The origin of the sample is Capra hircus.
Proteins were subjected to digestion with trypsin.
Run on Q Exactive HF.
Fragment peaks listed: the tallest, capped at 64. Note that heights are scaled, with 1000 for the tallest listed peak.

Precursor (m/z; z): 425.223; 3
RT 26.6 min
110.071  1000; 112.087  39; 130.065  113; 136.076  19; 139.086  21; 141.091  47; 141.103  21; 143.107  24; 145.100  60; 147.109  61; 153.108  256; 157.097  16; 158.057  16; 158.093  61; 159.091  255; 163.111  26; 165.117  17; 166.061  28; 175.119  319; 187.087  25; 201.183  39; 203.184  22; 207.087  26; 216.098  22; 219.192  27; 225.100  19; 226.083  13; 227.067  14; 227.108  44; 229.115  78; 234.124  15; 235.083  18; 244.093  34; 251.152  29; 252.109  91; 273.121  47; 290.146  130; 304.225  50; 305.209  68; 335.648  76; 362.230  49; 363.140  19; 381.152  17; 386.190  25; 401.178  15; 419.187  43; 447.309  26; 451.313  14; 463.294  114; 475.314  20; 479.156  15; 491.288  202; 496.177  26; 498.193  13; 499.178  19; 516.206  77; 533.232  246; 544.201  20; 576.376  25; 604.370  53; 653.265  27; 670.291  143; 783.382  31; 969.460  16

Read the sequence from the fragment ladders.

Precursor m/z = 425.223, charge = 3+, neutral mass = 1272.647 Da.

y ions in order from the C-terminus, measured from water plus a proton (19.018):
y1 175.119: +156.101 = R
y2 290.146: +115.027 = D
y3 419.187: +129.041 = E
y4 533.232: +114.045 = N
y5 670.291: +137.059 = H
y6 783.382: +113.091 = L/I
What remains between the final y ion and the whole peptide (MH+)? 490.27 = W with the terminal +304.21

b ladder, read from the N-terminal end, beginning with a proton (1.007):
b1 491.288: +490.281 = W with the terminal +304.21
b2 604.370: +113.082 = L/I

Result: (itraq8)-WLHNEDR, 1272.652 Da (calculated). Caveat: nothing in these steps tells L from I.

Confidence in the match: 99%
Annotated peaks: 110.071: imm H, 112.087: imm R-17, 158.093: y1-17, 159.091: imm W, 175.119: y1, 216.098: internal NE-28, 226.083: internal NE-18, 244.093: internal NE, 251.152: internal LH, 252.109: internal HN, 273.121: y2-17, 290.146: y2, 335.648: y5^2, 363.140: internal HNE-18, 381.152: internal HNE, 401.178: y3-18, 419.187: y3, 463.294: a1, 491.288: b1, 496.177: internal HNED, 516.206: y4-17, 533.232: y4, 576.376: a2, 604.370: b2, 653.265: y5-17, 670.291: y5, 783.382: y6